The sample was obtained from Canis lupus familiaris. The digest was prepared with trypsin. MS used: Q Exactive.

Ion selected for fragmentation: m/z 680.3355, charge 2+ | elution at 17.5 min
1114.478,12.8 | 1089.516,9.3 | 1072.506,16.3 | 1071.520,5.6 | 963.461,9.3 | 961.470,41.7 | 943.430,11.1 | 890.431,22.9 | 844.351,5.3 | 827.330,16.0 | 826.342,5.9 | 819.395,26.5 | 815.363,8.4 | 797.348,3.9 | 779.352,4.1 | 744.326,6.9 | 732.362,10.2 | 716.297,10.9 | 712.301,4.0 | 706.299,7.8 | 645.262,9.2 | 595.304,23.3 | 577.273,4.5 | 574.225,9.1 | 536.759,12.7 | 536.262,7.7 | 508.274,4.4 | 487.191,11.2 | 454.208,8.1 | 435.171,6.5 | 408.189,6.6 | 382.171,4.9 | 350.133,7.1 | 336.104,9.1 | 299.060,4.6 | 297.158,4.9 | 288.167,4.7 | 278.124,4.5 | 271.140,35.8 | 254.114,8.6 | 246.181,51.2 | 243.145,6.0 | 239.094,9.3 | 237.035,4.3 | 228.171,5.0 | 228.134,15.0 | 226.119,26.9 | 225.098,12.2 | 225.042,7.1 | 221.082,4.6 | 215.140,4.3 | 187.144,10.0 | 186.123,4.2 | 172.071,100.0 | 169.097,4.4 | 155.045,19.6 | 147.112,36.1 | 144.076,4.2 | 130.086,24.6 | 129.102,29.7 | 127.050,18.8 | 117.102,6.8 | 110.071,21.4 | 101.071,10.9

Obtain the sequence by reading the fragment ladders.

The precursor ion (m/z 680.3355, charge 2+) has a neutral mass of 1358.656 Da.

Series: y; read from: C-terminus; start: water plus a proton (19.018):
y1 147.112: +128.094 = K
y2 246.181: +99.069 = V
y4 508.274: +262.093 = perhaps D + F, or M + M (order unknown)
y5 595.304: +87.030 = S
y6 732.362: +137.058 = H
y7 819.395: +87.033 = S
y8 890.431: +71.036 = A
y9 961.470: +71.039 = A
y10 1089.516: +128.046 = Q
MH+ - last y ion: 270.15 = perhaps N + R (order unknown)

b ions: N-terminus first, starting mass one proton (1.007):
b2 172.071: +171.064 = perhaps G + N (order unknown)
b3 271.140: +99.069 = V
b 1114.478: +843.338 = an unread stretch
The last b ion falls 227.18 short of MH+ minus water, which corresponds to perhaps K + V (order unknown)

From these steps alone: (171.064 Da)VQAASHS(262.093 Da)VK.

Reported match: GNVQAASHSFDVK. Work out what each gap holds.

GN accounts for the 171.064 gap (calc. 171.064).
FD accounts for the 262.093 gap (calc. 262.095).
Calculated mass 1358.658 Da; observed 1358.656 Da.

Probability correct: 99%
Annotated peaks: b2 at 172.071 | y2 at 246.181 | y9 at 961.470 | y1 at 147.112 | b3 at 271.140 | y1-H2O at 129.102 | y7 at 819.395 | y1-NH3 at 130.086 | y5 at 595.304 | y8 at 890.431 | immonium H at 110.071 | b2-NH3 at 155.045 | y10-NH3 at 1072.506 | internal VQ at 228.134 | b11 at 1114.478 | y10-NH3(2+) at 536.759 | internal SH at 225.098 | internal HSFD at 487.191 | immonium Q at 101.071 | y6 at 732.362 | y10 at 1089.516 | b3-NH3 at 254.114 | y10-H2O(2+) at 536.262 | internal SFD at 350.133 | a3 at 243.145 | y10-H2O at 1071.520 | y2-H2O at 228.171 | b4-NH3 at 382.171 | y4 at 508.274 | a2 at 144.076